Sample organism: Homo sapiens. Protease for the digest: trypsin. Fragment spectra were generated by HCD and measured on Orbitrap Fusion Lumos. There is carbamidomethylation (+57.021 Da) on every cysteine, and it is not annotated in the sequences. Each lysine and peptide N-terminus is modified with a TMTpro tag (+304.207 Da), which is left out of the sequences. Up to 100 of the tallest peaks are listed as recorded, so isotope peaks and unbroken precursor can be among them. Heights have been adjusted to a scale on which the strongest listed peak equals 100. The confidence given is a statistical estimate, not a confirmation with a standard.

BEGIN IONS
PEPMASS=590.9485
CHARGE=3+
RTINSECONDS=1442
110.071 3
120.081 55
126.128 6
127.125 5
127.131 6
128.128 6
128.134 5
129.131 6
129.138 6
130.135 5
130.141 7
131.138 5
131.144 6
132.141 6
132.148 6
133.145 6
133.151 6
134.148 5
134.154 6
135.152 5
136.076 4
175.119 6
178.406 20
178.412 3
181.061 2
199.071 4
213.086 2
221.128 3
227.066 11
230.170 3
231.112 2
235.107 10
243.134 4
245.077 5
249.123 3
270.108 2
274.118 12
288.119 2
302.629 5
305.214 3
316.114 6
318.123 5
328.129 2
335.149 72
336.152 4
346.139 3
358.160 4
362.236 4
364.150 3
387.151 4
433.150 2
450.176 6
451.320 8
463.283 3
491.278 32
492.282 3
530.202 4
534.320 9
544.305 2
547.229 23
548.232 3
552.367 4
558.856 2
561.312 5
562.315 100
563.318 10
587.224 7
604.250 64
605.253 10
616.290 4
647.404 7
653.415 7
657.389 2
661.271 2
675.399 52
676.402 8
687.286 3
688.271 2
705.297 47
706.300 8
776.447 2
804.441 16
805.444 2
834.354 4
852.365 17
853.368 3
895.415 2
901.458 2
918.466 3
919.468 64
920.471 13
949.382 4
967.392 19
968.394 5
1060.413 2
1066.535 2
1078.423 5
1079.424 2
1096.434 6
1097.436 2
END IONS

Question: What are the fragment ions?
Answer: 120.081 (Imm-F), 126.128 (tag reporter), 127.125 (tag reporter), 127.131 (tag reporter), 128.128 (tag reporter), 128.134 (tag reporter), 129.131 (tag reporter), 129.138 (tag reporter), 130.135 (tag reporter), 130.141 (tag reporter), 131.138 (tag reporter), 131.144 (tag reporter), 132.141 (tag reporter), 132.148 (tag reporter), 133.145 (tag reporter), 133.151 (tag reporter), 134.148 (tag reporter), 134.154 (tag reporter), 135.152 (tag reporter), 175.119 (y1), 213.086 (int. PD), 221.128 (int. FT-CO), 227.066 (int. ED-H2O), 231.112 (int. FT-H2O), 243.134 (int. LE), 245.077 (int. ED), 249.123 (int. FT), 270.108 (int. GPD), 274.118 (y4 2+), 302.629 (y5 2+), 305.214 (whole tag), 318.123 (y2-NH3), 335.149 (y2), 336.152 (y2 M+1), 346.139 (int. DFT-H2O), 358.160 (int. LED), 362.236 (b1), 364.150 (int. DFT), 433.150 (y3-NH3), 450.176 (y3), 463.283 (a2), 491.278 (b2), 492.282 (b2 M+1), 530.202 (y4-NH3), 534.320 (a3), 544.305 (b3-H2O), 547.229 (y4), 548.232 (y4 M+1), 562.315 (b3), 563.318 (b3 M+1), 587.224 (y5-NH3), 604.250 (y5), 605.253 (y5 M+1), 647.404 (a4), 657.389 (b4-H2O), 675.399 (b4), 676.402 (b4 M+1), 687.286 (y6-H2O), 688.271 (y6-NH3), 705.297 (y6), 706.300 (y6 M+1), 776.447 (a5), 804.441 (b5), 805.444 (b5 M+1), 834.354 (y7-H2O), 852.365 (y7), 853.368 (y7 M+1), 901.458 (b6-H2O), 919.468 (b6), 920.471 (b6 M+1), 949.382 (y8-H2O), 967.392 (y8), 968.394 (y8 M+1), 1066.535 (b7), 1078.423 (y9-H2O), 1079.424 (y9-H2O M+1), 1096.434 (y9), 1097.436 (y9 M+1)

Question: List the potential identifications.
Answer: GEALEDFTGPDCR
Confidence: 99%